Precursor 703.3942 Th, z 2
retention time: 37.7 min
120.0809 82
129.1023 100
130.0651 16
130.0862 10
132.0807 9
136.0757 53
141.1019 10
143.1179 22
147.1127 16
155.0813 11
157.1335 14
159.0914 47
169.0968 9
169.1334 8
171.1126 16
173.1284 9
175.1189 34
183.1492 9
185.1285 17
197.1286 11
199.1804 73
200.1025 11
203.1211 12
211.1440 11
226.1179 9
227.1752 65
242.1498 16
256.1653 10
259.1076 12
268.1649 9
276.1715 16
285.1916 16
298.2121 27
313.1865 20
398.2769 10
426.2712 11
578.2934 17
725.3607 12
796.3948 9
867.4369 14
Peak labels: 120.0809 is F immonium, 143.1179 is GI-CO internal, 157.1335 is LA-CO internal, 159.0914 is W immonium, 171.1126 is GI internal, 185.1285 is LA internal, 199.1804 is a2, 200.1025 is AAG internal, 227.1752 is b2, 242.1498 is AGI internal, 256.1653 is LAA internal, 276.1715 is FK internal, 298.2121 is b3, 313.1865 is LAAG internal, 398.2769 is a5, 426.2712 is b5, 578.2934 is y5, 725.3607 is y6, 796.3948 is y7, 867.4369 is y8
Proposed peptide: LLAAGIAAFKSSWA (confident, 99%)
Monoisotopic mass: 1404.7765 Da; Mass error: -1.9 ppm; Matched intensity: 58%; Backbone bonds with an ion: 7 of 13; Neutral mass: 1404.774 Da; Residues the ladder does not order: A4-G5, K10-A14

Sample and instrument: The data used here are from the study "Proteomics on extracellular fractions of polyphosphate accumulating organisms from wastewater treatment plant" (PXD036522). Protease for the digest: trypsin. Instrument: Q Exactive, HCD.